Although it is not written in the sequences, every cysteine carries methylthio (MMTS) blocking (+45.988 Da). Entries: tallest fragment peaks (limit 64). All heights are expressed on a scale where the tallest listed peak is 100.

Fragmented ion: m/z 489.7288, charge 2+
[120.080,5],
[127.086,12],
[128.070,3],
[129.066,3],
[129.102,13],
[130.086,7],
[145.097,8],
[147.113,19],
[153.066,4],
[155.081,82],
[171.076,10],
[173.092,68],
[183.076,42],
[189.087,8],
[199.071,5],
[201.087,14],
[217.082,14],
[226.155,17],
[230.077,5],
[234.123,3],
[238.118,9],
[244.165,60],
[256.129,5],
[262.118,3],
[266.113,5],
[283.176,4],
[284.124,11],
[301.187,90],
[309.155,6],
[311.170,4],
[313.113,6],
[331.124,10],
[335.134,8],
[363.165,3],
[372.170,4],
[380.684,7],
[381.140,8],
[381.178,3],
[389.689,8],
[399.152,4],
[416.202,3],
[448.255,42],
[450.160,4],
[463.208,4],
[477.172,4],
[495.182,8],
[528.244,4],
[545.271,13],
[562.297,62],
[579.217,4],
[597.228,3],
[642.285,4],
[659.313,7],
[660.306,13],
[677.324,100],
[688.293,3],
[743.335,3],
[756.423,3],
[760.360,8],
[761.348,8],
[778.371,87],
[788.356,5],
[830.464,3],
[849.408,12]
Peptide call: EATDNFGPK
Posterior probability: 99%
Mods: none | Formula: C42H63N11O16 | Monoisotopic mass: 977.4454 Da | Bond coverage: 8 of 8 | From protein: Protein kinase domain-containing protein (Mp_7g17560, A0AAF6C0T5) | Organism: Marchantia polymorpha
Fragment assignments: immonium F (120.08); int. GP-CO (127.09); y1-H2O (129.10); y1-NH3 (130.09); y1 (147.11); int. GP (155.08); a2 (173.09); b2-H2O (183.08); int. TD-CO (189.09); int. TD-H2O (199.07); b2 (201.09); int. TD (217.08); y2-H2O (226.16); int. DN (230.08); int. NF-CO (234.12); y2 (244.17); int. NF (262.12); y3-H2O (283.18); b3-H2O (284.12); y3 (301.19); int. TDN-H2O (313.11); int. TDN (331.12); y7-H2O++ (380.68); y7-NH3++ (381.18); y7++ (389.69); b4-H2O (399.15); y8-H2O++ (416.20); y4 (448.26); y5-NH3 (545.27); y5 (562.30); y6-H2O (659.31); y6 (677.32); y7-H2O (760.36); y7-NH3 (761.35); y7 (778.37); y8 (849.41)

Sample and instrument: Species sampled: Marchantia polymorpha. Protein cleavage by trypsin. The instrument in this experiment was Orbitrap Exploris 480; ions were fragmented by HCD.